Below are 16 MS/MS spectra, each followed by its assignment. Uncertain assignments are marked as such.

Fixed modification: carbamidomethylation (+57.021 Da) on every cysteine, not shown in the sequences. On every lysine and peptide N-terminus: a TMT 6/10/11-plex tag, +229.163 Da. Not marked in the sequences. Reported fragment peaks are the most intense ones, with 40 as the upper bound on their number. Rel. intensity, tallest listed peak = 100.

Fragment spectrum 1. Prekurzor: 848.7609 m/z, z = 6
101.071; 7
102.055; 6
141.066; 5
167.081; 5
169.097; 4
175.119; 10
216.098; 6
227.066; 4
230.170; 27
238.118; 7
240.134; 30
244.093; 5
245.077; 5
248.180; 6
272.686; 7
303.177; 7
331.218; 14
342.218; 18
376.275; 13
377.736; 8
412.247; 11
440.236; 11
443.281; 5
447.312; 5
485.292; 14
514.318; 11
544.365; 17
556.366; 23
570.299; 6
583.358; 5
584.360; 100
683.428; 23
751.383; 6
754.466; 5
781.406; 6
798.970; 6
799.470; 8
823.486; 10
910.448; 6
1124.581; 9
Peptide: unknown

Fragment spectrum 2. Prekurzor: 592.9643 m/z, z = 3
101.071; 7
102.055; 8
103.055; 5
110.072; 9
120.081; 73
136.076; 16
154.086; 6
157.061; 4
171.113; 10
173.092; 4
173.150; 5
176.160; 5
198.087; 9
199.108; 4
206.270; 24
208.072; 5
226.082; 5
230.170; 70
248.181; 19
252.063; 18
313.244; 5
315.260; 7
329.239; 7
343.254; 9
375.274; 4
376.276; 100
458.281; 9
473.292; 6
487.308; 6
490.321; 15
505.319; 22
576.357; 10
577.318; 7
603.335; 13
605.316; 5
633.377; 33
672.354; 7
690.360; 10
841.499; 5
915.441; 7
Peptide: PFESS[Phospho]SSIGAEK
Chance of being right: 35%
Runners-up: PFESSS[Phospho]SIGAEK, probability 35%; PFESSSS[Phospho]IGAEK, probability 20%; PFES[Phospho]SSSIGAEK, probability 10%
Annotation (best match): y1 (376.276), imm. F (120.081), whole tag (230.170), y4 (633.377), y2 (505.319), b3 (603.335), b4 (690.360), internal IG (171.113), y3 (576.357), imm. E (102.055), b4-H2O (672.354), y2-H2O (487.308)

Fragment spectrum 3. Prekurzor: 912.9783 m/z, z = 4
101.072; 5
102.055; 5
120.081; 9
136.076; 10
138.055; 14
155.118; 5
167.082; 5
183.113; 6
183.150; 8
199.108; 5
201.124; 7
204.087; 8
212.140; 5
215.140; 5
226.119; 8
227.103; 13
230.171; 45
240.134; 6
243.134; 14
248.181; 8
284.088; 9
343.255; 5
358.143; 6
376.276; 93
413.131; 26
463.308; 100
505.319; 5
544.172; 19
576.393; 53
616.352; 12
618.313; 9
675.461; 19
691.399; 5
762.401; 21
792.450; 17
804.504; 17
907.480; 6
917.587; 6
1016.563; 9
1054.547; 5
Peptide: no peptide assigned

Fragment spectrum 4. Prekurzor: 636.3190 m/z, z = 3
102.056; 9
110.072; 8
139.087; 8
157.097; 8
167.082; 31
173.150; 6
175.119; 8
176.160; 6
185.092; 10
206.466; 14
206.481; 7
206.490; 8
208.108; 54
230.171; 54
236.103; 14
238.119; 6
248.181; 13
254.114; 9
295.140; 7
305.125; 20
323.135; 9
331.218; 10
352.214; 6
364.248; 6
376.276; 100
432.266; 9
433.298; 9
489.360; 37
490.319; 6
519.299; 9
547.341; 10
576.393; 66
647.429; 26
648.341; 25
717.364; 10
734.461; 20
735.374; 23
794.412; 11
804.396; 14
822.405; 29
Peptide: TTSESSSS[Phospho]PSASLK
Chance of being right: 90%
Runners-up: TTSESSS[Phospho]SPSASLK, probability 5%
Annotation (best match): y1 (376.276), y3 (576.393), whole tag (230.171), y2 (489.360), internal PS-H2O (167.082), b6 (822.405), y4 (647.429), b4 (648.341), b5 (735.374), y5 (734.461), b6-H2O (804.396), a6 (794.412), b1 (331.218), internal PS (185.092), b5-H2O (717.364), imm. E (102.056), b2 (432.266), b3 (519.299), internal PS-CO (157.097)

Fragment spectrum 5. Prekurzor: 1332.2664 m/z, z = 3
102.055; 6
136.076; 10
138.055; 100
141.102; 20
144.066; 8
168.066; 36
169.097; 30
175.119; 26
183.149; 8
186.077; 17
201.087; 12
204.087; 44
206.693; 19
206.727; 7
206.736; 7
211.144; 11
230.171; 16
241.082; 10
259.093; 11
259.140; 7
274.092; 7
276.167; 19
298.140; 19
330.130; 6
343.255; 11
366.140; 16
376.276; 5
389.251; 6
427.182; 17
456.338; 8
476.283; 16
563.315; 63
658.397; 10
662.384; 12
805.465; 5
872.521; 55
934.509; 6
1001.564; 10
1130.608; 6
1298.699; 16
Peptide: unassigned

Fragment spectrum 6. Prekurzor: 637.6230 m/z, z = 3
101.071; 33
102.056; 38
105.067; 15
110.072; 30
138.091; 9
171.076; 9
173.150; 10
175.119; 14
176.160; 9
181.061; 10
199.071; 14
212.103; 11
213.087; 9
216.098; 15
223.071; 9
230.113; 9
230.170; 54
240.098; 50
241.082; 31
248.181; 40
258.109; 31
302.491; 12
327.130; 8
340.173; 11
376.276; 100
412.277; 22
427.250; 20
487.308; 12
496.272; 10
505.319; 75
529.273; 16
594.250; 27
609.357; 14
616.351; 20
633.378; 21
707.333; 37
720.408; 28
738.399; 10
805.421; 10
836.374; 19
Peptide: no reliable match

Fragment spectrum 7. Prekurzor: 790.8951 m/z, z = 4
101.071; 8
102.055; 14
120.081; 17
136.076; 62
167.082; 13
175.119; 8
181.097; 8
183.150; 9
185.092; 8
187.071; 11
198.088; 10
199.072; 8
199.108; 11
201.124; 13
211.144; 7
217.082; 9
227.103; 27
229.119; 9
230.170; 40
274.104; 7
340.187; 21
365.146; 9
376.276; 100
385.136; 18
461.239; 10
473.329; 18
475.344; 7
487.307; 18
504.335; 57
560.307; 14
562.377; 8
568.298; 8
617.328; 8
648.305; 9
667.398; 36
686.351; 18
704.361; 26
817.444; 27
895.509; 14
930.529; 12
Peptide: no confident match

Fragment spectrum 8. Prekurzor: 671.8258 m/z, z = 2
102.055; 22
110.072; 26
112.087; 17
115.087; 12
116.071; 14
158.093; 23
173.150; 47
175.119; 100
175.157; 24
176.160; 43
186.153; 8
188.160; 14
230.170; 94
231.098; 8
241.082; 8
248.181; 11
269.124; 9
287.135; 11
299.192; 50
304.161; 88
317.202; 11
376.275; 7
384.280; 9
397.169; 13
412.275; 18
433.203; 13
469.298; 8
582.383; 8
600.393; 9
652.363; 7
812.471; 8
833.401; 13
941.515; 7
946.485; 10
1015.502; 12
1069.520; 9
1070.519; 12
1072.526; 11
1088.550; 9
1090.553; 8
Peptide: LS[Phospho]GITEEER
Chance of being right: 65%
Runners-up: S[Phospho]LGITEEER, probability 30%
Annotation (best match): y1 (175.119), whole tag (230.170), y2 (304.161), y1-NH3 (158.093), imm. E (102.055), b2-H3PO4 (412.275), imm. R-NH3 (112.087), y7 (833.401), y3 (433.203), b8-H3PO4 (1070.519), y2-NH3 (287.135), b6-H3PO4 (812.471), b4-H3PO4 (582.383), b3-H3PO4 (469.298), b7-H3PO4 (941.515)

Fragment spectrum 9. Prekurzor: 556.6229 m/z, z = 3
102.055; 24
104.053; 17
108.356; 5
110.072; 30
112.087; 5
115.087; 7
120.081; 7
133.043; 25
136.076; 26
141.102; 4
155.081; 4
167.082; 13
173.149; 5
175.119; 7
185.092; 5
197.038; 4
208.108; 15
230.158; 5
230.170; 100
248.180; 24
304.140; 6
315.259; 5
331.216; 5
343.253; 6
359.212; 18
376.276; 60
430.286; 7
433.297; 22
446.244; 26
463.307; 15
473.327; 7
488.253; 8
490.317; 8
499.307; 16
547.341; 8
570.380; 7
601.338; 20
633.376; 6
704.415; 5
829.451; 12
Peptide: unknown

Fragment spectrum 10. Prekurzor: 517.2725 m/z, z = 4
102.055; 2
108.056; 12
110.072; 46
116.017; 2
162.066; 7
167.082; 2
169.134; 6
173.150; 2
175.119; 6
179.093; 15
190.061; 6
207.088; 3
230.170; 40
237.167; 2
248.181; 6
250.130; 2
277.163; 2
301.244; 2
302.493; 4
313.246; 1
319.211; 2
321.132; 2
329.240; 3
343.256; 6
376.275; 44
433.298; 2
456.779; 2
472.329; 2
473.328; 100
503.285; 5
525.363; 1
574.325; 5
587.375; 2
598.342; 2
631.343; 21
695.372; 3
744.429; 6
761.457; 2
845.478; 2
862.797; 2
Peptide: unknown

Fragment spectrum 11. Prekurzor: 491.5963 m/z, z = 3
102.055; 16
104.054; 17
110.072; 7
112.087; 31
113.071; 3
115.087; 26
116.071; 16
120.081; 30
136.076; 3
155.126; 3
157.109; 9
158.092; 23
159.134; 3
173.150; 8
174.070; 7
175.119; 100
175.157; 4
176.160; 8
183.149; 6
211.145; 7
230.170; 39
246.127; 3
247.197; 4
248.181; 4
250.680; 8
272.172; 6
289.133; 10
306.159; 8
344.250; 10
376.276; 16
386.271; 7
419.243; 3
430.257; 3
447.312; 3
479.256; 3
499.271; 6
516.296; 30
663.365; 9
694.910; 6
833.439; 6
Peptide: RRTS[Phospho]FPLMR
Chance of being right: 55%
Runners-up: RRT[Phospho]SFPLMR, probability 45%
Annotation (best match): y1 (175.119), whole tag (230.170), imm. R-NH3 (112.087), y4 (516.296), imm. F (120.081), y1-NH3 (158.092), imm. M (104.054), y2-NH3 (289.133), y5 (663.365), y1-H2O (157.109), y2 (306.159), internal PL (211.145), b1 (386.271), y4-NH3 (499.271), internal PL-CO (183.149), y7-H3PO4 (833.439), y3 (419.243), b5-H3PO4++ (430.257)

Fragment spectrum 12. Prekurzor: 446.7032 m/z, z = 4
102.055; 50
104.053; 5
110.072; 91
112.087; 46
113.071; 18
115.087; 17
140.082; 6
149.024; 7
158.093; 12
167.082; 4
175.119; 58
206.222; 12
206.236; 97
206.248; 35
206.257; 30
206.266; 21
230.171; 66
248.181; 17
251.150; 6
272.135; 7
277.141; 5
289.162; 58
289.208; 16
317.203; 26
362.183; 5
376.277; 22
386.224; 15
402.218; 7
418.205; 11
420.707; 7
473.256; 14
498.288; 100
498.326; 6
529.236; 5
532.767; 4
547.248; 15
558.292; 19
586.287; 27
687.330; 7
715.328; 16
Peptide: SS[Phospho]SMELHREENR
Chance of being right: 65%
Runners-up: SSS[Phospho]MELHREENR, probability 30%; S[Phospho]SSMELHREENR, probability 5%
Annotation (best match): imm. H (110.072), whole tag (230.171), y2 (289.162), y1 (175.119), imm. E (102.055), imm. R-NH3 (112.087), b1 (317.203), a1 (289.208), b2-H3PO4 (386.224), y4 (547.248), b3-H3PO4 (473.256), y1-NH3 (158.093), y3 (418.205), y2-NH3 (272.135), y6++ (420.707), y4-H2O (529.236), imm. M (104.053), y8-H2O++ (532.767)

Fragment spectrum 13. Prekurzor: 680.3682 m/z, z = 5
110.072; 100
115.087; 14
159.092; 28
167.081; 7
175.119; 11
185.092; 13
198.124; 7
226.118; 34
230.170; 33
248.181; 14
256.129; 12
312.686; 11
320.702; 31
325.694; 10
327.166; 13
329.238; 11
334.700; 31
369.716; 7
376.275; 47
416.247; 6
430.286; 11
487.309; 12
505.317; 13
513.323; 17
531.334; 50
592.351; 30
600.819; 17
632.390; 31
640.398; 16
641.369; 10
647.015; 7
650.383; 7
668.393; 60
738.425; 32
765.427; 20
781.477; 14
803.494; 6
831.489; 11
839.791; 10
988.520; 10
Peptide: unknown

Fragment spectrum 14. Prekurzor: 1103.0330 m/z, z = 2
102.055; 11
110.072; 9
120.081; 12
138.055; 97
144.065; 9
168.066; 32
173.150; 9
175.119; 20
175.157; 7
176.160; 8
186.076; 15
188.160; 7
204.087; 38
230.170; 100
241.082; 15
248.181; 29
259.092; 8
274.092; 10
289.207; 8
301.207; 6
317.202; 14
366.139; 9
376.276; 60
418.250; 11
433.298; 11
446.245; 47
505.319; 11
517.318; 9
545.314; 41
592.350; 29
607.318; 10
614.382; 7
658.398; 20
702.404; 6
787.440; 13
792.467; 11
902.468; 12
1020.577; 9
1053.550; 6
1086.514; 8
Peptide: SEVIEDS[Phospho]DVETVSEK picked at isotope +1
Chance of being right: 99%
Runners-up: none close
Annotation: whole tag (230.170), y1 (376.276), b2 (446.245), b3 (545.314), y3 (592.350), b4 (658.398), b1 (317.202), b5 (787.440), b6 (902.468), a2 (418.250), y5 (792.467), imm. E (102.055), y2 (505.319), y7 (1020.577), a3 (517.318), b8-H3PO4 (1086.514), a1 (289.207), precursor-H3PO4++ (1053.550)

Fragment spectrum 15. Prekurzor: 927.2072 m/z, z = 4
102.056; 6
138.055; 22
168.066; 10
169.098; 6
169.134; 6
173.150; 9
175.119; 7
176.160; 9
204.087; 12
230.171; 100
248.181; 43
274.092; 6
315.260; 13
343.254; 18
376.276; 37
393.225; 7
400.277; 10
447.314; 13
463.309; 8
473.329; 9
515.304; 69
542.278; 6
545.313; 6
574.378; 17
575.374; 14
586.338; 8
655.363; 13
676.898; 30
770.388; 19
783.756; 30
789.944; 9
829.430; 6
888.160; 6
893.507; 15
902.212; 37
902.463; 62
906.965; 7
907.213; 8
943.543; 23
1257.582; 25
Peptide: not identified

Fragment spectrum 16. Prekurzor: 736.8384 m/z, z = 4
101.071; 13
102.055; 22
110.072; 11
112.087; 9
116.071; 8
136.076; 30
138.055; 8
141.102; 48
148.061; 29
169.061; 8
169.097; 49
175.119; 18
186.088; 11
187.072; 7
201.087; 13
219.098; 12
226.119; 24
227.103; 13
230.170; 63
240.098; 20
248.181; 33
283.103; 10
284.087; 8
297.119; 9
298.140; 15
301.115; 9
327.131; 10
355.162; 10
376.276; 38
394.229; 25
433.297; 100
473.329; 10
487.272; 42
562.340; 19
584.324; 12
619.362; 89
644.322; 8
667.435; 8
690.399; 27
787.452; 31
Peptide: unidentified

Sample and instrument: organism=Homo sapiens. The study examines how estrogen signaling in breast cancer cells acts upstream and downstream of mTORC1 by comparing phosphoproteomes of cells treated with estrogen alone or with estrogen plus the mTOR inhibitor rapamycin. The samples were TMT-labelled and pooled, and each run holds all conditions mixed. Spectra were acquired on Q Exactive.